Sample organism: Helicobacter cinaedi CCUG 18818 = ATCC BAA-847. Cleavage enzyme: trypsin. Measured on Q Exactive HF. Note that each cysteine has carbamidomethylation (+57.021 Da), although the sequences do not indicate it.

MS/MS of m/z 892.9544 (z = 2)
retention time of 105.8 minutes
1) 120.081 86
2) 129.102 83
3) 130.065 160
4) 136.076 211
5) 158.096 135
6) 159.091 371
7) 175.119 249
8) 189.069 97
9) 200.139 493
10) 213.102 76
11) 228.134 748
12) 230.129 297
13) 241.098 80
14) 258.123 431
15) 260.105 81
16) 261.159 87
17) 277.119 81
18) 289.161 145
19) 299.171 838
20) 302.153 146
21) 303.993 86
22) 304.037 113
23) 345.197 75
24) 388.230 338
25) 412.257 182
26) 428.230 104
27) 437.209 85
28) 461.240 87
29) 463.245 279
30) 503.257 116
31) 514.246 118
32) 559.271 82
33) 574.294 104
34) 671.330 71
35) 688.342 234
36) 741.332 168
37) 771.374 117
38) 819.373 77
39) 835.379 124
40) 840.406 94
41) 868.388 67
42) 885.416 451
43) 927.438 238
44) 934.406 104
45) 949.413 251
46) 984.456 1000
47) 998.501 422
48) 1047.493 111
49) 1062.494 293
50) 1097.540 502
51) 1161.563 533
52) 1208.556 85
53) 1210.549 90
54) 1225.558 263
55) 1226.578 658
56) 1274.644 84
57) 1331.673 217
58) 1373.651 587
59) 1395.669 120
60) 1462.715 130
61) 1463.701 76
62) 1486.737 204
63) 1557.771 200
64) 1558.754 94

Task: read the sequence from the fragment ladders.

The precursor m/z of 892.9544 at charge 2+ translates to a neutral mass of 1783.894 Da.

Start at 19.018 (water plus a proton) and follow the y series from the C-terminus:
y1 175.119: +156.101 = R
y3 463.245: +288.126 = a gap consistent with C(+57.02) + K
y5 741.332: +278.087 = a gap consistent with D + Y, or M + M(+15.99)
y6 840.406: +99.074 = V
y7 927.438: +87.032 = S
y8 984.456: +57.018 = G
y9 1097.540: +113.084 = L/I
y10 1226.578: +129.038 = E
y11 1373.651: +147.073 = F
y12 1486.737: +113.086 = L/I
y13 1557.771: +71.034 = A
From the last y ion to the intact peptide (MH+): 227.13 = a gap consistent with A + R, or L/I + N, or Q + V

b series, read from the N-terminus, beginning at a proton (1.007):
b2 228.134: +227.127 = a gap consistent with A + R, or L/I + N, or Q + V
b3 299.171: +71.037 = A
b4 412.257: +113.086 = L/I

From these steps alone: <gap 227.127>ALFELGSV<gap 278.087><gap 288.126>R. L stands for leucine or isoleucine, which have the same mass.

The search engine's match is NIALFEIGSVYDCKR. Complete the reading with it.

Gap 227.127 -> NI (227.127)
Gap 278.087 -> YD (278.090)
Gap 288.126 -> C(cam)K (288.126)
Whole peptide: calculated 1783.893 Da, measured 1783.894.

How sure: secure
Fragment ions:
imm(F): 120.081
imm(Y): 136.076
y1: 175.119
a2: 200.139
b2: 228.134
internal LF: 261.159
internal FE: 277.119
b3: 299.171
b4: 412.257
internal ALFE: 461.240
y3: 463.245
y5: 741.332
y6: 840.406
y7: 927.438
y8: 984.456
y9: 1097.540
y10: 1226.578
y11: 1373.651
y12: 1486.737
y13: 1557.771